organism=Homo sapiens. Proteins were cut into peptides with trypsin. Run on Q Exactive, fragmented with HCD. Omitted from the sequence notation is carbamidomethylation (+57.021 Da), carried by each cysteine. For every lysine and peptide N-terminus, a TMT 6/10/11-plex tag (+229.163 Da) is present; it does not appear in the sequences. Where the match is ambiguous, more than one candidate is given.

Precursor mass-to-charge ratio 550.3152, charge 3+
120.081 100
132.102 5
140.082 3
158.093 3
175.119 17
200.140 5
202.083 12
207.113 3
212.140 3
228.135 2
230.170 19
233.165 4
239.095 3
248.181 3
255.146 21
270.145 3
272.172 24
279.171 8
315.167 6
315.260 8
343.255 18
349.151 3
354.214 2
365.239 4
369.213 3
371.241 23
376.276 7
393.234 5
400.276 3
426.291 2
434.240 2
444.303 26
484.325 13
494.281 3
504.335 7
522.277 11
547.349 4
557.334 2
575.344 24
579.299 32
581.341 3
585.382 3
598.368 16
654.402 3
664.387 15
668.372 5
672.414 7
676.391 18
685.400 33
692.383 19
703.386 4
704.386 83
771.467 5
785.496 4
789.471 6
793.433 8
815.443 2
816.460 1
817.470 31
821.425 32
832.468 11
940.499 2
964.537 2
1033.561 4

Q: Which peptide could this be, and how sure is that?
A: {"ITMELFSNIVPR": "99%"}

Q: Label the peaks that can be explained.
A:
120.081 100 immonium F
132.102 5 unknown
140.082 3 unknown
158.093 3 y1-17
175.119 17 y1
200.140 5 int. NI-28
202.083 12 int. SN
207.113 3 unknown
212.140 3 unknown
228.135 2 int. NI
230.170 19 tag ion
233.165 4 unknown
239.095 3 unknown
248.181 3 unknown
255.146 21 y2-17
270.145 3 unknown
272.172 24 y2
279.171 8 unknown
315.167 6 int. SNI
315.260 8 a1
343.255 18 b1
349.151 3 int. FSN
354.214 2 y3-17
365.239 4 unknown
369.213 3 unknown
371.241 23 y3
376.276 7 unknown
393.234 5 unknown
400.276 3 unknown
426.291 2 b2-18
434.240 2 unknown
444.303 26 b2
484.325 13 y4
494.281 3 unknown
504.335 7 unknown
522.277 11 unknown
547.349 4 a3
557.334 2 b3-18
575.344 24 b3
579.299 32 unknown
581.341 3 y5-17
585.382 3 unknown
598.368 16 y5
654.402 3 unknown
664.387 15 unknown
668.372 5 y6-17
672.414 7 unknown
676.391 18 a4
685.400 33 y6
692.383 19 unknown
703.386 4 unknown
704.386 83 b4
771.467 5 unknown
785.496 4 unknown
789.471 6 a5
793.433 8 unknown
815.443 2 y7-17
816.460 1 unknown
817.470 31 b5
821.425 32 unknown
832.468 11 y7
940.499 2 unknown
964.537 2 b6
1033.561 4 b7-18

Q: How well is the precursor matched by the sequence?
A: With a calculated m/z of 550.3146, the error comes to +1.0 ppm.

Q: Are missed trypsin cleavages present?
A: No, none.